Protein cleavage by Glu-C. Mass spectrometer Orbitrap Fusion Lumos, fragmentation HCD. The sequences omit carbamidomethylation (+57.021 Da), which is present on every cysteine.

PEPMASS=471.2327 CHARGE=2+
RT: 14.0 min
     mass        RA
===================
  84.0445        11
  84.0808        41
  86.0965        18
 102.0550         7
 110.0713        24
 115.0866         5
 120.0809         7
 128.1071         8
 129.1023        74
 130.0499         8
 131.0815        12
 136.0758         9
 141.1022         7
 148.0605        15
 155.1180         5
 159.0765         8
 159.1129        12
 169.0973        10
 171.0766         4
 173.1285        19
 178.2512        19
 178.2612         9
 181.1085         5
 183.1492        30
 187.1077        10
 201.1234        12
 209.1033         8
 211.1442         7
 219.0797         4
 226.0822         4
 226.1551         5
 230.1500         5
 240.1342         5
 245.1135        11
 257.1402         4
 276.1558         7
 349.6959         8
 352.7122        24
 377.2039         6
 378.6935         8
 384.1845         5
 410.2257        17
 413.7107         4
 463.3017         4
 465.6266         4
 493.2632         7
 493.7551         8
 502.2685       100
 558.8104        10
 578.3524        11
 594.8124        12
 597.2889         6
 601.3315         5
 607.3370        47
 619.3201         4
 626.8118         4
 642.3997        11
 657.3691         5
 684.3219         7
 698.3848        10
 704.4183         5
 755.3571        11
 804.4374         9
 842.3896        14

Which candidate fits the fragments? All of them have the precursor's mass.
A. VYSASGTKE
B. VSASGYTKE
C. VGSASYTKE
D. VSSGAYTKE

Choice B (VSASGYTKE).

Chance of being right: 99%
Fragment matches: 148.0605 [y1]; 276.1558 [y2]; 377.2039 [y3]; 597.2889 [y5]; 684.3219 [y6]; 755.3571 [y7]; 842.3896 [y8]; 187.1077 [b2]; 130.0499 [y1-H2O]; 169.0973 [b2-H2O]; 240.1342 [b3-H2O]; 384.1845 [b5-H2O]; 159.1129 [a2]; 230.1500 [a3]; 84.0445 [E-H2O immonium]; 84.0808 [K-NH3 immonium]; 102.0550 [E immonium]; 136.0758 [Y immonium]